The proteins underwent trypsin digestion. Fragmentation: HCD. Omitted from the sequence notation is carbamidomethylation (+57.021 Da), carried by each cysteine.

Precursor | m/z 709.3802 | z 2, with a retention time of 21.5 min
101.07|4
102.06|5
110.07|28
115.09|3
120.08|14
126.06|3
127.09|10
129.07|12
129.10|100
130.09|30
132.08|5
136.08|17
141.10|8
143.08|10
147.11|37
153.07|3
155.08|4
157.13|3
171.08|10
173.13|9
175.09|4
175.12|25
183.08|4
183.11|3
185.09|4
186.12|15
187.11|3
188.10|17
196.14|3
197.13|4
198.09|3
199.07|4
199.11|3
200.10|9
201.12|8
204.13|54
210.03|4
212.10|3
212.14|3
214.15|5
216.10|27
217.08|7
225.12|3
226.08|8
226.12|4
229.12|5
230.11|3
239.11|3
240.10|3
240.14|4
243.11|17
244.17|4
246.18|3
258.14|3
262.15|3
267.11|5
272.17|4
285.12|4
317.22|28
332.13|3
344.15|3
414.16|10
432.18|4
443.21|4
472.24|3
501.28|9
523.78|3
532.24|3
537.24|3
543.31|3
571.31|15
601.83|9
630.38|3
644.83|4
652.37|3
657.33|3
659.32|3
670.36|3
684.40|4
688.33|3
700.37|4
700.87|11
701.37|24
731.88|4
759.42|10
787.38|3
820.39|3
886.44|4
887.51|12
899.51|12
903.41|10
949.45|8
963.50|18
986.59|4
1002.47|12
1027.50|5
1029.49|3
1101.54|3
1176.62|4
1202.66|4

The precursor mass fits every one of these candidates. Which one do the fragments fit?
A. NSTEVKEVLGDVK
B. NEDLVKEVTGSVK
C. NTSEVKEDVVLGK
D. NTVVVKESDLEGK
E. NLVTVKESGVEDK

The answer is NTSEVKEDVVLGK, option C. b and y ions matched in the spectrum: 9 for A, 3 for B, 16 for C, 6 for D and 2 for E.

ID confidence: secure
Peak assignments: [(102.06, "imm. E"), (129.10, "y1-H2O"), (130.09, "y1-NH3"), (147.11, "y1"), (186.12, "y2-H2O"), (187.11, "y2-NH3"), (188.10, "a2"), (198.09, "b2-H2O"), (199.07, "b2-NH3"), (204.13, "y2"), (216.10, "b2"), (285.12, "b3-H2O"), (317.22, "y3"), (414.16, "b4-H2O"), (432.18, "b4"), (443.21, "int(EDVV)"), (601.83, "y11++"), (630.38, "y6"), (652.37, "y12++"), (659.32, "b6"), (700.37, "parent-H2O++"), (700.87, "parent-NH3++"), (759.42, "y7"), (887.51, "y8"), (903.41, "b8"), (986.59, "y9"), (1002.47, "b9"), (1101.54, "b10"), (1202.66, "y11")]